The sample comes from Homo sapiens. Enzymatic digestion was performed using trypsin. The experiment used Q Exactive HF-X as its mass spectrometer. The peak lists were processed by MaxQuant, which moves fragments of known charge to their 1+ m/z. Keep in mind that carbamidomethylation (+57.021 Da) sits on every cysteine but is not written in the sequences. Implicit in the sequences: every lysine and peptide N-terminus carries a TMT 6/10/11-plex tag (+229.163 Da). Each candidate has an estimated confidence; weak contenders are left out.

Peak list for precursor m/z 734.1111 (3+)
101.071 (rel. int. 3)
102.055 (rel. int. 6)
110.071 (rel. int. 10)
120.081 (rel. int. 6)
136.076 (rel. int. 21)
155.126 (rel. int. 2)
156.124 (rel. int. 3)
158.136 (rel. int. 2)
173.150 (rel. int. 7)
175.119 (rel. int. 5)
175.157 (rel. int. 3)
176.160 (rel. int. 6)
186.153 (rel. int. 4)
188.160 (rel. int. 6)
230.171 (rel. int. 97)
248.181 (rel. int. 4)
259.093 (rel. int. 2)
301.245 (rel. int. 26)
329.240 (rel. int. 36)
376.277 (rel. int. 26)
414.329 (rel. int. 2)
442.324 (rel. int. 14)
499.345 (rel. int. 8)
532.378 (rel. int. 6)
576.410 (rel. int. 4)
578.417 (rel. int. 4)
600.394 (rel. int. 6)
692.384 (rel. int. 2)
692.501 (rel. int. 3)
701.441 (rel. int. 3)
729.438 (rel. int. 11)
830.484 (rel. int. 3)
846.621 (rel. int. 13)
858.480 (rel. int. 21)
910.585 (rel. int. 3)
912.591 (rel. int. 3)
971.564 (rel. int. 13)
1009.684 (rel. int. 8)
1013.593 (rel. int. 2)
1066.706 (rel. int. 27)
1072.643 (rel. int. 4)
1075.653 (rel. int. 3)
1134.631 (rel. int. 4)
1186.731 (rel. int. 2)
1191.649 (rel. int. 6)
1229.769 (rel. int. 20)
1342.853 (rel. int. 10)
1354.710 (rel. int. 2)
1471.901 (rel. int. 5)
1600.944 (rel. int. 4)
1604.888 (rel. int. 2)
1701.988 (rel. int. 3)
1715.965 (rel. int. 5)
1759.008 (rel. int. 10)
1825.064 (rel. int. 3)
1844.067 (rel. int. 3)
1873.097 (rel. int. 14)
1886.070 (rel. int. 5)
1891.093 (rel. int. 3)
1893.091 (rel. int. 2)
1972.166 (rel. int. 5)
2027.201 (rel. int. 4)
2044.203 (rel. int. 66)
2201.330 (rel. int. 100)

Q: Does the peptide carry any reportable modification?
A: No, none to report.

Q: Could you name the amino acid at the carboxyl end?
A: Lysine (K).

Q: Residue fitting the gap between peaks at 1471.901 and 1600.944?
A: Observed 129.043, residue mass 129.043, matched to glutamate (E).

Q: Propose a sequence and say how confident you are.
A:
* VLGTEELYGYLKK [0.99]

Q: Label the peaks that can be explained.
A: immonium E at 102.055, immonium Y at 136.076, tag ion at 230.171, EE internal at 259.093, a(1) at 301.245, b(1) at 329.240, y(1) at 376.277, a(2) at 414.329, b(2) at 442.324, b(3) at 499.345, b(4) at 600.394, a(5) at 701.441, b(5) at 729.438, a(6) at 830.484, y(3) at 846.621, b(6) at 858.480, b(7) at 971.564, y(4) at 1009.684, y(5) at 1066.706, b(8) at 1134.631, b(9) at 1191.649, y(6) at 1229.769, y(7) at 1342.853, b(10) at 1354.710, y(8) at 1471.901, y(9) at 1600.944, y(10) at 1701.988, y(11) at 1759.008, b(12) at 1825.064